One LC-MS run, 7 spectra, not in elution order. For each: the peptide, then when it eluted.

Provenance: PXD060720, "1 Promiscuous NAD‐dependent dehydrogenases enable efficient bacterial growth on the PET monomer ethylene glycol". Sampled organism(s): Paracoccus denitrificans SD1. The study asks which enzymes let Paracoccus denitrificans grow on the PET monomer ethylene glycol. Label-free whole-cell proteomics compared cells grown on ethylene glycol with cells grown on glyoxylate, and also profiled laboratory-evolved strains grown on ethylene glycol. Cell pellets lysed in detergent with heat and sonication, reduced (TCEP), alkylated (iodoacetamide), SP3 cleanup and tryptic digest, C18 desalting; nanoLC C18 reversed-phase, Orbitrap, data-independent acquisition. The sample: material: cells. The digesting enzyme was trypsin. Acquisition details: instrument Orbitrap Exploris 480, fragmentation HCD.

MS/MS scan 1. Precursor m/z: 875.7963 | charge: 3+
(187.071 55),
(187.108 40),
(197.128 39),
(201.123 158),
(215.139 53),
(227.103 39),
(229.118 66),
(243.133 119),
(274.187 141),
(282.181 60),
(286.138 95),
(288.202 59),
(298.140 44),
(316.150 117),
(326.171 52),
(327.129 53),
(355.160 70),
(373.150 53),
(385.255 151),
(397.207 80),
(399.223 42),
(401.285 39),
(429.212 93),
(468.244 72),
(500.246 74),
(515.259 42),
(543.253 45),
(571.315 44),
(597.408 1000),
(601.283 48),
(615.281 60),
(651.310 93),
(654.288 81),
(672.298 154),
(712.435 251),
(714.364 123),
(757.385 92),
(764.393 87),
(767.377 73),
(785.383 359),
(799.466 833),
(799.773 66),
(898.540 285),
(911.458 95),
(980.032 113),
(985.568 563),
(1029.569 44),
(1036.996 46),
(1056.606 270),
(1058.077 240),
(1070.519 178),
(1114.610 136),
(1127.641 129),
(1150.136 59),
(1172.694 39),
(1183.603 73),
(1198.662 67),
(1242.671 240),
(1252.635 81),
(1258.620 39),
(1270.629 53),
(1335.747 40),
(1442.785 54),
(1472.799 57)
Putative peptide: IEWADGILGDISIDAASVSDPVLIR [0.99]
Annotated peaks:
(187.071 55) [internal AD],
(187.108 40) [internal SV],
(197.128 39) [internal PV],
(201.123 158) [internal IS],
(215.139 53) [a2],
(227.103 39) [unassigned],
(229.118 66) [internal DI],
(243.133 119) [b2],
(274.187 141) [unassigned],
(282.181 60) [unassigned],
(286.138 95) [internal DGI],
(288.202 59) [y2],
(298.140 44) [internal DIS-H2O],
(316.150 117) [internal DIS],
(326.171 52) [unassigned],
(327.129 53) [unassigned],
(355.160 70) [unassigned],
(373.150 53) [internal WAD],
(385.255 151) [unassigned],
(397.207 80) [unassigned],
(399.223 42) [internal DGIL],
(401.285 39) [y3],
(429.212 93) [b3],
(468.244 72) [unassigned],
(500.246 74) [b4],
(515.259 42) [unassigned],
(543.253 45) [unassigned],
(571.315 44) [unassigned],
(597.408 1000) [y5],
(601.283 48) [unassigned],
(615.281 60) [b5],
(651.310 93) [unassigned],
(654.288 81) [b6-H2O],
(672.298 154) [b6],
(712.435 251) [y6],
(714.364 123) [unassigned],
(757.385 92) [a7],
(764.393 87) [unassigned],
(767.377 73) [b7-H2O],
(785.383 359) [b7],
(799.466 833) [y7],
(799.773 66) [unassigned],
(898.540 285) [y8],
(911.458 95) [unassigned],
(980.032 113) [unassigned],
(985.568 563) [y9],
(1029.569 44) [unassigned],
(1036.996 46) [unassigned],
(1056.606 270) [y10],
(1058.077 240) [unassigned],
(1070.519 178) [b10],
(1114.610 136) [unassigned],
(1127.641 129) [y11],
(1150.136 59) [unassigned],
(1172.694 39) [unassigned],
(1183.603 73) [b11],
(1198.662 67) [unassigned],
(1242.671 240) [y12],
(1252.635 81) [b12-H2O],
(1258.620 39) [unassigned],
(1270.629 53) [b12],
(1335.747 40) [unassigned],
(1442.785 54) [y14],
(1472.799 57) [unassigned]
Retention time: 113.2 min

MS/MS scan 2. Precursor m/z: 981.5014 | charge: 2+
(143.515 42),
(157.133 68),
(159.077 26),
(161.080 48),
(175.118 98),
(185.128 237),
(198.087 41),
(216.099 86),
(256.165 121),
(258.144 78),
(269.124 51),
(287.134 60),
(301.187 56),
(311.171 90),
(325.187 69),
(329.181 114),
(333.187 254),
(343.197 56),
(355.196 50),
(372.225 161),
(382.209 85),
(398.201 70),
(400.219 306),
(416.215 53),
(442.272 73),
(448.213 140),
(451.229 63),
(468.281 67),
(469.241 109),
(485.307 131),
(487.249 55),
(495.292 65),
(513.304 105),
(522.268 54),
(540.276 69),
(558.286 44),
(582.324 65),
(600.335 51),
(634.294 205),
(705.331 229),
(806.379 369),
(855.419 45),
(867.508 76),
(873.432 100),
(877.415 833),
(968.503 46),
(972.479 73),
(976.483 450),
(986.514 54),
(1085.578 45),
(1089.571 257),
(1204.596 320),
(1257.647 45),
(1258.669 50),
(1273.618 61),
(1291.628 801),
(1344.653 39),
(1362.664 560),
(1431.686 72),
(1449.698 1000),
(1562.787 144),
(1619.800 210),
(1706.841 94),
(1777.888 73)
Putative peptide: IAASGLSASDLVATAWDSAR [0.99]
Annotated peaks:
(143.515 42) [unassigned],
(157.133 68) [a2],
(159.077 26) [internal AS],
(161.080 48) [unassigned],
(175.118 98) [y1],
(185.128 237) [b2],
(198.087 41) [internal ASG-H2O],
(216.099 86) [internal ASG],
(256.165 121) [b3],
(258.144 78) [internal SGL],
(269.124 51) [unassigned],
(287.134 60) [internal AASG],
(301.187 56) [unassigned],
(311.171 90) [unassigned],
(325.187 69) [b4-H2O],
(329.181 114) [internal ASGL],
(333.187 254) [y3],
(343.197 56) [b4],
(355.196 50) [unassigned],
(372.225 161) [a5],
(382.209 85) [b5-H2O],
(398.201 70) [unassigned],
(400.219 306) [b5],
(416.215 53) [unassigned],
(442.272 73) [unassigned],
(448.213 140) [y4],
(451.229 63) [unassigned],
(468.281 67) [unassigned],
(469.241 109) [unassigned],
(485.307 131) [a6],
(487.249 55) [unassigned],
(495.292 65) [b6-H2O],
(513.304 105) [b6],
(522.268 54) [unassigned],
(540.276 69) [unassigned],
(558.286 44) [unassigned],
(582.324 65) [b7-H2O],
(600.335 51) [b7],
(634.294 205) [y5],
(705.331 229) [y6],
(806.379 369) [y7],
(855.419 45) [b10-H2O],
(867.508 76) [unassigned],
(873.432 100) [b10],
(877.415 833) [y8],
(968.503 46) [b11-H2O],
(972.479 73) [unassigned],
(976.483 450) [y9],
(986.514 54) [b11],
(1085.578 45) [b12],
(1089.571 257) [y10],
(1204.596 320) [y11],
(1257.647 45) [unassigned],
(1258.669 50) [unassigned],
(1273.618 61) [y12-H2O],
(1291.628 801) [y12],
(1344.653 39) [y13-H2O],
(1362.664 560) [y13],
(1431.686 72) [y14-H2O],
(1449.698 1000) [y14],
(1562.787 144) [y15],
(1619.800 210) [y16],
(1706.841 94) [y17],
(1777.888 73) [unassigned]
Retention time: 88.3 min

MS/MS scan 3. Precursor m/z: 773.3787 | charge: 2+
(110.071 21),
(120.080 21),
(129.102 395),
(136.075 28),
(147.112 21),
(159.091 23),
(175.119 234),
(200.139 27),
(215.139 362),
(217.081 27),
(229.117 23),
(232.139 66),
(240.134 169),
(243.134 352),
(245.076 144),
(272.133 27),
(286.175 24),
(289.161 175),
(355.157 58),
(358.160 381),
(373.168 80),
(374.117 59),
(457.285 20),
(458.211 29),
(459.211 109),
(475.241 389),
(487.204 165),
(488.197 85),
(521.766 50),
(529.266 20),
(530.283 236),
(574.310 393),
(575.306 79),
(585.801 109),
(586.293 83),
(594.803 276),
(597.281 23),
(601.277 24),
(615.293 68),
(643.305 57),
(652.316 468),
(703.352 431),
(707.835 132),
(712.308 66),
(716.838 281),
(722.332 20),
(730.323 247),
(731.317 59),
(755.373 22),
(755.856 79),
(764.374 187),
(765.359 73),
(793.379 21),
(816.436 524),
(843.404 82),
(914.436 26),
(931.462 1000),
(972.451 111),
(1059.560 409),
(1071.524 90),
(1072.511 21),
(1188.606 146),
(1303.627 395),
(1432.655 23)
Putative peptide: LEDEKDLEVWNR [0.99]
Annotated peaks:
(110.071 21) [unassigned],
(120.080 21) [unassigned],
(129.102 395) [unassigned],
(136.075 28) [unassigned],
(147.112 21) [unassigned],
(159.091 23) [Imm-W],
(175.119 234) [y1],
(200.139 27) [unassigned],
(215.139 362) [a2],
(217.081 27) [internal ED-CO],
(229.117 23) [internal DL],
(232.139 66) [unassigned],
(240.134 169) [unassigned],
(243.134 352) [b2],
(245.076 144) [internal ED],
(272.133 27) [y2-NH3],
(286.175 24) [unassigned],
(289.161 175) [y2],
(355.157 58) [unassigned],
(358.160 381) [b3],
(373.168 80) [unassigned],
(374.117 59) [internal EDE],
(457.285 20) [unassigned],
(458.211 29) [y3-NH3],
(459.211 109) [a4],
(475.241 389) [y3],
(487.204 165) [b4],
(488.197 85) [internal DEKD],
(521.766 50) [y8-NH3^2],
(529.266 20) [unassigned],
(530.283 236) [y8^2],
(574.310 393) [y4],
(575.306 79) [unassigned],
(585.801 109) [y9-H2O^2],
(586.293 83) [y9-NH3^2],
(594.803 276) [y9^2],
(597.281 23) [b5-H2O],
(601.277 24) [unassigned],
(615.293 68) [b5],
(643.305 57) [unassigned],
(652.316 468) [y10^2],
(703.352 431) [y5],
(707.835 132) [y11-H2O^2],
(712.308 66) [b6-H2O],
(716.838 281) [y11^2],
(722.332 20) [unassigned],
(730.323 247) [b6],
(731.317 59) [unassigned],
(755.373 22) [unassigned],
(755.856 79) [unassigned],
(764.374 187) [precursor-H2O^2],
(765.359 73) [unassigned],
(793.379 21) [unassigned],
(816.436 524) [y6],
(843.404 82) [b7],
(914.436 26) [y7-NH3],
(931.462 1000) [y7],
(972.451 111) [b8],
(1059.560 409) [y8],
(1071.524 90) [b9],
(1072.511 21) [unassigned],
(1188.606 146) [y9],
(1303.627 395) [y10],
(1432.655 23) [unassigned]
Retention time: 46.3 min

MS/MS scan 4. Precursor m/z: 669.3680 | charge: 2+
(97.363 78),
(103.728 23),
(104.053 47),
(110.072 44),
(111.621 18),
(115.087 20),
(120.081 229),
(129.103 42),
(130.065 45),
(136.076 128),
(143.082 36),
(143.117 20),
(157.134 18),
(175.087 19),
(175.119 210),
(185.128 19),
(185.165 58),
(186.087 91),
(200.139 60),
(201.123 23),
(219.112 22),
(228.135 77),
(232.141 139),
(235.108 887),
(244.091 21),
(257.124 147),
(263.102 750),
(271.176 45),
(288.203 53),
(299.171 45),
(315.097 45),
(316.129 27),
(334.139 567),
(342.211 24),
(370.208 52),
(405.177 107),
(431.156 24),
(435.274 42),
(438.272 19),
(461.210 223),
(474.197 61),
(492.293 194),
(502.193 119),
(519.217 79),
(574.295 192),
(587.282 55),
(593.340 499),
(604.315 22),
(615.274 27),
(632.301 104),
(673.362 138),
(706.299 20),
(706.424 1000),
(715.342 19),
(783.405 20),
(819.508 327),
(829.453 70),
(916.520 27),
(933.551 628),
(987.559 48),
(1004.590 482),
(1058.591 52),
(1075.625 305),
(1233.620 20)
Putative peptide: DFAANIITGFIR [0.90]
Annotated peaks:
(97.363 78) [unassigned],
(103.728 23) [unassigned],
(104.053 47) [unassigned],
(110.072 44) [unassigned],
(111.621 18) [unassigned],
(115.087 20) [internal AA-CO],
(120.081 229) [Imm-F],
(129.103 42) [unassigned],
(130.065 45) [unassigned],
(136.076 128) [unassigned],
(143.082 36) [internal AA],
(143.117 20) [unassigned],
(157.134 18) [unassigned],
(175.087 19) [unassigned],
(175.119 210) [y1],
(185.128 19) [unassigned],
(185.165 58) [unassigned],
(186.087 91) [internal AN],
(200.139 60) [internal NI-CO],
(201.123 23) [unassigned],
(219.112 22) [internal FA],
(228.135 77) [internal NI],
(232.141 139) [unassigned],
(235.108 887) [a2],
(244.091 21) [unassigned],
(257.124 147) [internal AAN],
(263.102 750) [b2],
(271.176 45) [y2-NH3],
(288.203 53) [y2],
(299.171 45) [internal ANI],
(315.097 45) [unassigned],
(316.129 27) [b3-H2O],
(334.139 567) [b3],
(342.211 24) [unassigned],
(370.208 52) [internal AANI],
(405.177 107) [b4],
(431.156 24) [unassigned],
(435.274 42) [y3],
(438.272 19) [unassigned],
(461.210 223) [unassigned],
(474.197 61) [unassigned],
(492.293 194) [y4],
(502.193 119) [b5-NH3],
(519.217 79) [b5],
(574.295 192) [unassigned],
(587.282 55) [unassigned],
(593.340 499) [y5],
(604.315 22) [unassigned],
(615.274 27) [b6-NH3],
(632.301 104) [b6],
(673.362 138) [unassigned],
(706.299 20) [unassigned],
(706.424 1000) [y6],
(715.342 19) [unassigned],
(783.405 20) [unassigned],
(819.508 327) [y7],
(829.453 70) [unassigned],
(916.520 27) [y8-NH3],
(933.551 628) [y8],
(987.559 48) [y9-NH3],
(1004.590 482) [y9],
(1058.591 52) [y10-NH3],
(1075.625 305) [y10],
(1233.620 20) [unassigned]
Likely interfering peptide: AGMVDQLIGYGAGVVLGGDGR/3 at m/z 669.01, with y2 232.141, y5 461.210, y6 574.295, y7 673.362, b7 715.342, y9 829.453
Retention time: 102.3 min

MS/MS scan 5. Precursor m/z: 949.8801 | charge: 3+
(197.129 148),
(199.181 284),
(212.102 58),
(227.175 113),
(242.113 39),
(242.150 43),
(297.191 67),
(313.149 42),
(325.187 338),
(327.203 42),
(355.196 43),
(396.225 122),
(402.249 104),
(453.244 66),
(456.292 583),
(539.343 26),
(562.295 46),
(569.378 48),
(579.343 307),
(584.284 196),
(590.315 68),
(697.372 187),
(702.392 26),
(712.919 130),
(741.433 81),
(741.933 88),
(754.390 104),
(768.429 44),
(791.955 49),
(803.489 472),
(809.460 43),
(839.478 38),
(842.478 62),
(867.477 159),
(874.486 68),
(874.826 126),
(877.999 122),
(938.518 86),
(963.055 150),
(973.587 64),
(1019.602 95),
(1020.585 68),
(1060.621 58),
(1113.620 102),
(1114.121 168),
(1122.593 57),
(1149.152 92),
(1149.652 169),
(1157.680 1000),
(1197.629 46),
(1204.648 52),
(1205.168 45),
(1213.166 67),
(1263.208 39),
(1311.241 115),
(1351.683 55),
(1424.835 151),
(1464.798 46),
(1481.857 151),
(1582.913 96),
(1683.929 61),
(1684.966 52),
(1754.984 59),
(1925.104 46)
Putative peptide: LIPVQAGMIGIATTGPGLPSGLPHIPLAR [0.99]
Annotated peaks:
(197.129 148) [internal PV],
(199.181 284) [a2],
(212.102 58) [internal GPG],
(227.175 113) [b2],
(242.113 39) [internal PSG],
(242.150 43) [internal GIA],
(297.191 67) [unassigned],
(313.149 42) [internal TGPG],
(325.187 338) [internal PVQ],
(327.203 42) [unassigned],
(355.196 43) [internal GLPS],
(396.225 122) [internal PVQA],
(402.249 104) [y7^2],
(453.244 66) [internal PVQAG],
(456.292 583) [y4],
(539.343 26) [unassigned],
(562.295 46) [unassigned],
(569.378 48) [y5],
(579.343 307) [y11^2],
(584.284 196) [internal PVQAGM],
(590.315 68) [unassigned],
(697.372 187) [unassigned],
(702.392 26) [unassigned],
(712.919 130) [y14^2],
(741.433 81) [y15^2],
(741.933 88) [y15^2 iso1],
(754.390 104) [unassigned],
(768.429 44) [unassigned],
(791.955 49) [y16^2],
(803.489 472) [y7],
(809.460 43) [unassigned],
(839.478 38) [unassigned],
(842.478 62) [y17^2],
(867.477 159) [unassigned],
(874.486 68) [y27^3],
(874.826 126) [y27^3 iso1],
(877.999 122) [y18^2],
(938.518 86) [unassigned],
(963.055 150) [y20^2],
(973.587 64) [y9],
(1019.602 95) [y21^2],
(1020.585 68) [unassigned],
(1060.621 58) [y10],
(1113.620 102) [y23^2],
(1114.121 168) [y23^2 iso1],
(1122.593 57) [unassigned],
(1149.152 92) [y24^2],
(1149.652 169) [y24^2 iso1],
(1157.680 1000) [y11],
(1197.629 46) [unassigned],
(1204.648 52) [y25-NH3^2],
(1205.168 45) [unassigned],
(1213.166 67) [y25^2],
(1263.208 39) [unassigned],
(1311.241 115) [y27^2],
(1351.683 55) [unassigned],
(1424.835 151) [y14],
(1464.798 46) [unassigned],
(1481.857 151) [y15],
(1582.913 96) [y16],
(1683.929 61) [y17],
(1684.966 52) [unassigned],
(1754.984 59) [y18],
(1925.104 46) [y20]
Retention time: 102.5 min

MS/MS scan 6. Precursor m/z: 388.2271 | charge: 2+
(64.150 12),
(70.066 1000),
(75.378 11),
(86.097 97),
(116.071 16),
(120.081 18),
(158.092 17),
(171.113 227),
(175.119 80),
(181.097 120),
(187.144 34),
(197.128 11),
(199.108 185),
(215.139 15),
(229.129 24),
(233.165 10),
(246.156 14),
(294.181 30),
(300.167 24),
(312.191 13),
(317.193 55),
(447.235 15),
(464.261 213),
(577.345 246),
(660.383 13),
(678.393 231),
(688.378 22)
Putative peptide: TLPAFAR [0.85]; or TLPFAAR [0.10]
The order of two neighbouring residues is in doubt.
Annotated peaks (best match):
(64.150 12) [unassigned],
(70.066 1000) [Imm-P],
(75.378 11) [unassigned],
(86.097 97) [Imm-L/I],
(116.071 16) [unassigned],
(120.081 18) [Imm-F],
(158.092 17) [y1-NH3],
(171.113 227) [unassigned],
(175.119 80) [y1],
(181.097 120) [unassigned],
(187.144 34) [a2],
(197.128 11) [b2-H2O],
(199.108 185) [unassigned],
(215.139 15) [b2],
(229.129 24) [y2-NH3],
(233.165 10) [unassigned],
(246.156 14) [y2],
(294.181 30) [b3-H2O],
(300.167 24) [unassigned],
(312.191 13) [b3],
(317.193 55) [unassigned],
(447.235 15) [y4-NH3],
(464.261 213) [y4],
(577.345 246) [unassigned],
(660.383 13) [unassigned],
(678.393 231) [unassigned],
(688.378 22) [unassigned]
Retention time: 66.8 min

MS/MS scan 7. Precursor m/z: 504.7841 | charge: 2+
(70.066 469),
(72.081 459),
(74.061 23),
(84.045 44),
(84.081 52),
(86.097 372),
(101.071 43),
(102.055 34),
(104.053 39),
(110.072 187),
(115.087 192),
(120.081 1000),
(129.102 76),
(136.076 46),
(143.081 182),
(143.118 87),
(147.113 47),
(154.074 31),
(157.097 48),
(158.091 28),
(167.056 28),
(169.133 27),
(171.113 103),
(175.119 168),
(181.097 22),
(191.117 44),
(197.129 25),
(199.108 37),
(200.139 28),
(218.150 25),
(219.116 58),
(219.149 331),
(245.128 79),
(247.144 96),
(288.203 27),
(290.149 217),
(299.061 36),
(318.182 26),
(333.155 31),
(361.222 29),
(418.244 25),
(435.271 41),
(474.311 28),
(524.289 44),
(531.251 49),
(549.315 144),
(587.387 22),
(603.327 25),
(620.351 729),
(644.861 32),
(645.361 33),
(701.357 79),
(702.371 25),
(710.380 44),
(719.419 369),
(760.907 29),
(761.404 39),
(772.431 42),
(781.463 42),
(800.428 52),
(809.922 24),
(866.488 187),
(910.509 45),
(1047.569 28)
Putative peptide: AAFVANFIR [0.99]
Annotated peaks:
(70.066 469) [unassigned],
(72.081 459) [Imm-V],
(74.061 23) [unassigned],
(84.045 44) [unassigned],
(84.081 52) [unassigned],
(86.097 372) [Imm-L/I],
(101.071 43) [unassigned],
(102.055 34) [unassigned],
(104.053 39) [unassigned],
(110.072 187) [unassigned],
(115.087 192) [a2],
(120.081 1000) [Imm-F],
(129.102 76) [unassigned],
(136.076 46) [unassigned],
(143.081 182) [b2],
(143.118 87) [internal VA-CO],
(147.113 47) [unassigned],
(154.074 31) [unassigned],
(157.097 48) [unassigned],
(158.091 28) [y1-NH3],
(167.056 28) [unassigned],
(169.133 27) [unassigned],
(171.113 103) [internal VA],
(175.119 168) [y1],
(181.097 22) [unassigned],
(191.117 44) [unassigned],
(197.129 25) [unassigned],
(199.108 37) [unassigned],
(200.139 28) [unassigned],
(218.150 25) [unassigned],
(219.116 58) [unassigned],
(219.149 331) [internal FV-CO],
(245.128 79) [unassigned],
(247.144 96) [internal FV],
(288.203 27) [y2],
(290.149 217) [b3],
(299.061 36) [unassigned],
(318.182 26) [internal AFV],
(333.155 31) [internal ANF],
(361.222 29) [unassigned],
(418.244 25) [y3-NH3],
(435.271 41) [y3],
(474.311 28) [unassigned],
(524.289 44) [unassigned],
(531.251 49) [unassigned],
(549.315 144) [y4],
(587.387 22) [unassigned],
(603.327 25) [y5-NH3],
(620.351 729) [y5],
(644.861 32) [unassigned],
(645.361 33) [unassigned],
(701.357 79) [unassigned],
(702.371 25) [unassigned],
(710.380 44) [unassigned],
(719.419 369) [y6],
(760.907 29) [unassigned],
(761.404 39) [unassigned],
(772.431 42) [unassigned],
(781.463 42) [unassigned],
(800.428 52) [unassigned],
(809.922 24) [unassigned],
(866.488 187) [y7],
(910.509 45) [unassigned],
(1047.569 28) [unassigned]
Retention time: 66.4 min